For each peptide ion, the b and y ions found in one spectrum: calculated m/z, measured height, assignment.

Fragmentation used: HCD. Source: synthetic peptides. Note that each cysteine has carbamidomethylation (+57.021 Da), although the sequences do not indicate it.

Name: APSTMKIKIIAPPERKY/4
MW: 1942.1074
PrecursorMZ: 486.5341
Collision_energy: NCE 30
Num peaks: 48
169.0972 20 b2
182.0812 7 y1
199.1115 1 y4+++
233.6423 6 y3++
256.1292 3 b3
310.1761 1 y2
346.6899 4 y5++
361.8913 1 b10+++
362.8817 1 y9+++
365.2018 1 b7++
385.5704 1 b11+++
395.2163 100 y6++
405.5800 4 y10+++
417.9213 2 b12+++
429.2493 3 b8++
430.7349 17 y7++
443.2747 3 y11+++
450.2722 9 b13+++
466.2773 4 y3
485.7914 7 b9++
487.2769 16 y8++
488.2173 1 b5
529.6532 5 y13+++
542.3334 30 b10++
543.8190 10 y9++
563.3358 14 y14+++
577.8519 8 b11++
588.0184 1 b16+++
592.3464 68 y15+++
595.3198 8 y4
607.8664 6 y10++
616.3123 2 b6
624.6974 25 y16+++
626.3783 2 b12++
664.4084 3 y11++
692.3726 44 y5
728.4559 3 y12++
729.3964 2 b7
789.4254 42 y6
793.9762 2 y13++
844.5000 1 y14++
857.4913 1 b8
860.4625 12 y7
888.0161 2 y15++
970.5754 1 b9
973.5466 4 y8
1083.6594 2 b10
1086.6306 1 y9

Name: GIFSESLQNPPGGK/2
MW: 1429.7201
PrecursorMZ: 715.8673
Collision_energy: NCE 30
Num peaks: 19
147.1128 12 y1
171.1128 13 b2
204.1343 6 y2
261.1557 7 y3
318.1812 11 b3
358.2085 20 y4
405.2133 8 b4
455.2613 100 y5
534.2559 3 b5
569.3042 24 y6
630.8146 3 y12++
697.3628 18 y7
734.3719 5 b7
810.4468 9 y8
862.4305 4 b8
897.4789 36 y9
1026.5215 18 y10
1113.5535 28 y11
1260.6219 10 y12

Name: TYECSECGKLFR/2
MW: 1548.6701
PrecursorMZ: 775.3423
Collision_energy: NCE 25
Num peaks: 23
175.1190 26 y1
265.1183 33 b2
322.1874 14 y2
394.1609 15 b3
435.2714 23 y3
498.7502 2 y8++
554.1915 7 b4
563.3664 3 y4
578.7655 35 y9++
620.3879 13 y5
641.2236 2 b5
643.2868 100 y10++
724.8185 30 y11++
770.2662 5 b6
780.4185 28 y6
909.4611 18 y7
930.2968 3 b7
996.4931 35 y8
1115.4132 5 b9
1156.5238 37 y9
1228.4973 7 b10
1285.5664 36 y10
1375.5657 9 b11

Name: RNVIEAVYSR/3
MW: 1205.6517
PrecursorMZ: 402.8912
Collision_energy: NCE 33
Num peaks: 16
175.1190 48 y1
213.1108 2 y3++
242.1555 4 b4++
262.1510 24 y2
262.6450 1 y4++
271.1513 25 b2
306.6768 1 b5++
370.2197 100 b3
425.2143 89 y3
483.3038 37 b4
524.2827 33 y4
595.3198 48 y5
612.3464 63 b5
683.3835 34 b6
724.3624 37 y6
782.4519 3 b7

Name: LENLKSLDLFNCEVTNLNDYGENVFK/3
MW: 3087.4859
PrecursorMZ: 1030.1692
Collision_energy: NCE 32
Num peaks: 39
147.1128 21 y1
197.1284 2 y3++
243.1339 36 b2
294.1812 57 y2
343.1976 4 b6++
357.1768 65 b3
393.2496 13 y3
457.2531 2 b8++
470.2609 33 b4
507.2926 40 y4
513.7951 7 b9++
587.3293 6 b10++
598.3559 10 b5
636.3351 15 y5
644.3508 14 b11++
685.3879 13 b6
693.3566 55 y6
724.3661 32 b12++
788.8875 10 b13++
798.4720 18 b7
838.4216 5 b14++
856.4199 51 y7
888.9455 5 b15++
913.4989 36 b8
971.4469 37 y8
1002.5090 9 b17++
1026.5830 48 b9
1085.4899 100 y9
1173.6514 30 b10
1198.5739 40 y10
1198.5756 40 b20++
1287.6943 20 b11
1312.6168 44 y11
1413.6644 67 y12
1447.7250 6 b12
1512.7329 16 y13
1576.7676 10 b13
1641.7755 5 y14
1675.8359 5 b14

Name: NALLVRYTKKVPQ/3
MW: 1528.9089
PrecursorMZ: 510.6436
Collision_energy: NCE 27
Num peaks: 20
147.0764 3 y1
186.0873 24 b2
244.1292 38 y2
299.1714 14 b3
334.2161 1 b6++
343.1976 3 y3
412.2554 2 b4
471.2926 1 y4
510.3035 5 y8++
511.3239 16 b5
559.8376 21 y9++
594.3666 1 b10++
599.3875 1 y5
616.3797 67 y10++
643.9008 5 b11++
672.9218 100 y11++
692.4272 2 b12++
700.4352 1 y6
708.4403 20 y12++
863.4985 1 y7

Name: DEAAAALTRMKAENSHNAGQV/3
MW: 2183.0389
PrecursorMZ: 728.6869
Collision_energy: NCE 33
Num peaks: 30
118.0863 4 y1
245.0768 100 b2
246.1448 3 y2
303.1663 2 y3
316.1139 57 b3
374.2034 1 y4
387.1510 17 b4
458.1881 5 b5
488.2463 3 y5
529.2253 3 b6
615.3190 2 b12++
625.3052 4 y6
679.8403 1 b13++
712.3373 2 y7
721.3519 1 y13++
771.8757 3 y14++
826.3802 4 y8
828.4177 7 y15++
848.9072 4 b16++
863.9363 14 y16++
899.4548 22 y17++
899.4581 22 b9
905.9286 3 b17++
934.9734 18 y18++
955.4228 2 y9
969.9579 4 b19++
970.4919 16 y19++
1026.4600 4 y10
1033.9873 2 b20++
1158.5936 1 b11